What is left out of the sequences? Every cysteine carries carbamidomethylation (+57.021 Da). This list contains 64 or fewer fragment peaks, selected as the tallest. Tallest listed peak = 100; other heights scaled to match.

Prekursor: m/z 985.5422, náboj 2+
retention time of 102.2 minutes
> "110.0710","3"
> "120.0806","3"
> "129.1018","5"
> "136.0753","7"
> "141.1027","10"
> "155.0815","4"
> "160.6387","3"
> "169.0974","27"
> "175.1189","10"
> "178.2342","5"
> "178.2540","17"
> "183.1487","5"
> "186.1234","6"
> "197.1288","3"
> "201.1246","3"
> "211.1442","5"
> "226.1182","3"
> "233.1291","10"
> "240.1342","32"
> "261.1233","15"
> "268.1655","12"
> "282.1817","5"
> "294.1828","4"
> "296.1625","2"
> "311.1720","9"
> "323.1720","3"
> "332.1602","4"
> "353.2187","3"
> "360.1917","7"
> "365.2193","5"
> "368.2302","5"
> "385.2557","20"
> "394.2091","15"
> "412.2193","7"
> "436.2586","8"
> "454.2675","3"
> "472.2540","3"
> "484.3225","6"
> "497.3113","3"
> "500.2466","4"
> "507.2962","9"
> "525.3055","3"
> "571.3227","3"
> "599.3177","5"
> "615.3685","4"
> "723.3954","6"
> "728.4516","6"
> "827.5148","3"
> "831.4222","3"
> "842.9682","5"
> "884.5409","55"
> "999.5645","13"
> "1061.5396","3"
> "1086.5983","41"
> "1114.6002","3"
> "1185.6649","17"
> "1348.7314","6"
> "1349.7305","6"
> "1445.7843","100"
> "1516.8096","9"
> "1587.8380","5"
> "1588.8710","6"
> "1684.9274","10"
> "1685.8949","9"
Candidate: ATLPAAPYVSDGVLMVPLR
Confidence in the match: near certain, 99%
Lower-ranked matches: none close
PTMs: none
Elemental formula: C90H148N22O25S
Calculated monoisotopic mass: 1969.0707 Da
Error: -0.4 ppm
Matched intensity: 81%
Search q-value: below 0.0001
Peak assignments:
> "110.0710","3" (n/a)
> "120.0806","3" (n/a)
> "129.1018","5" (n/a)
> "136.0753","7" (Y immonium)
> "141.1027","10" (internal PA-CO)
> "155.0815","4" (b2-H2O)
> "160.6387","3" (n/a)
> "169.0974","27" (internal PA)
> "175.1189","10" (y1)
> "178.2342","5" (n/a)
> "178.2540","17" (n/a)
> "183.1487","5" (internal LP-CO)
> "186.1234","6" (n/a)
> "197.1288","3" (internal VP)
> "201.1246","3" (n/a)
> "211.1442","5" (internal LP)
> "226.1182","3" (n/a)
> "233.1291","10" (internal PY-CO)
> "240.1342","32" (internal PAA)
> "261.1233","15" (internal PY)
> "268.1655","12" (b3-H2O)
> "282.1817","5" (internal LPA)
> "294.1828","4" (n/a)
> "296.1625","2" (n/a)
> "311.1720","9" (n/a)
> "323.1720","3" (n/a)
> "332.1602","4" (internal APY)
> "353.2187","3" (internal LPAA)
> "360.1917","7" (internal PYV)
> "365.2193","5" (b4-H2O)
> "368.2302","5" (y3-NH3)
> "385.2557","20" (y3)
> "394.2091","15" (n/a)
> "412.2193","7" (n/a)
> "436.2586","8" (b5-H2O)
> "454.2675","3" (b5)
> "472.2540","3" (n/a)
> "484.3225","6" (y4)
> "497.3113","3" (a6)
> "500.2466","4" (n/a)
> "507.2962","9" (b6-H2O)
> "525.3055","3" (b6)
> "571.3227","3" (n/a)
> "599.3177","5" (internal PAAPYV)
> "615.3685","4" (y5)
> "723.3954","6" (y13++)
> "728.4516","6" (y6)
> "827.5148","3" (y7)
> "831.4222","3" (n/a)
> "842.9682","5" (y16++)
> "884.5409","55" (y8)
> "999.5645","13" (y9)
> "1061.5396","3" (n/a)
> "1086.5983","41" (y10)
> "1114.6002","3" (n/a)
> "1185.6649","17" (y11)
> "1348.7314","6" (y12)
> "1349.7305","6" (y12 iso1)
> "1445.7843","100" (y13)
> "1516.8096","9" (y14)
> "1587.8380","5" (y15)
> "1588.8710","6" (n/a)
> "1684.9274","10" (y16)
> "1685.8949","9" (n/a)

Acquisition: Source species: Moorella thermoacetica ATCC 39073. Digestion was done with trypsin. MS/MS on Orbitrap Fusion Lumos, fragmentation by HCD.